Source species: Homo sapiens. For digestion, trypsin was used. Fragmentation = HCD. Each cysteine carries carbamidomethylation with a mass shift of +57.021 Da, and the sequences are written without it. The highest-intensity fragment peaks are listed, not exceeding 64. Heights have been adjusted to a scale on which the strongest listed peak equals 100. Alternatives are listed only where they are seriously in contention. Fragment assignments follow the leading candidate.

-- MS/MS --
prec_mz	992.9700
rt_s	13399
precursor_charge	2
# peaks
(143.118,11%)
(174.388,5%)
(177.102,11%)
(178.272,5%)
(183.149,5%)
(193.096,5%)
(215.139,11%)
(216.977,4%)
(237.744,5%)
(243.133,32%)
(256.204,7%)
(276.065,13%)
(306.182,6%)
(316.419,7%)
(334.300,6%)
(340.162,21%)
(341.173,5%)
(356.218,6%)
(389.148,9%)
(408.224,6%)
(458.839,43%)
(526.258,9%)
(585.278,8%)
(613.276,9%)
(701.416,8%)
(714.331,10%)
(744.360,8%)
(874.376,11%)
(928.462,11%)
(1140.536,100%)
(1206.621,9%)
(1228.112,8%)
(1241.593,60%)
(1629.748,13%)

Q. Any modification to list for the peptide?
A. Yes, it is modified: deamidation on N5.

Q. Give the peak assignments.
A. 526.258 is y4 | 613.276 is y5 +S | 714.331 is y6 +T | 928.462 is y8 +TL | 1140.536 is y10 +PD | 1241.593 is y11 +T | 1629.748 is y14 +CN[Deamidated]L | 243.133 is b2 +LE | 356.218 is b3 +I | 744.360 is b6 +CN[Deamidated]L | 215.139 is a2 | 276.065 is CN[Deamidated] internal | 389.148 is ICN[Deamidated] internal

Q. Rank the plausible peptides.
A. LEICN[Deamidated]LTPDTLTSDTYK
Est. probability: 99%

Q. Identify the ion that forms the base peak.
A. The signal at m/z 1140.536 is annotated y10: the last 10 residues (PDTLTSDTYK), charge 1+.

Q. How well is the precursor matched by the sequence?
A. That is an error of -4.7 ppm, since the calculated m/z is 992.9746.